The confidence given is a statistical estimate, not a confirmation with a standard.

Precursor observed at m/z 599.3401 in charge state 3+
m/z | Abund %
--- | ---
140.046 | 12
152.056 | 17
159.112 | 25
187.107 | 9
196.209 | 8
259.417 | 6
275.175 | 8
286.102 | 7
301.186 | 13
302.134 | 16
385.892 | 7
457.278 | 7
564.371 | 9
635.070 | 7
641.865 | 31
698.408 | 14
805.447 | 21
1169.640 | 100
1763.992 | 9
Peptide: SVDVLLPPAYAEPIRR (high, 90%)
Modifications: none
Formula: C82H134N22O23
Intensity explained: 67%
Bonds covered: 5 of 15
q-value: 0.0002
Protein match: SOSS complex subunit A homolog (ints-3, W6RQY9)
Position in protein: 430-445
Order not fixed by the main ion series: S1-V2, P7-R16
Annotated peaks: 1169.64 = y10 | 641.87 = y11(2+) | 159.11 = a2 | 805.45 = y14(2+) | 302.13 = b3 | 698.41 = y12(2+) | 187.11 = b2

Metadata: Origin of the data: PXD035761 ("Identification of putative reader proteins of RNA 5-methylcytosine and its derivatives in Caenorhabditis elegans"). Origin (species): Caenorhabditis elegans. The digest was prepared with trypsin. The experiment used Q Exactive as its mass spectrometer. The software merged each recognised isotope cluster into one peak at charge 1.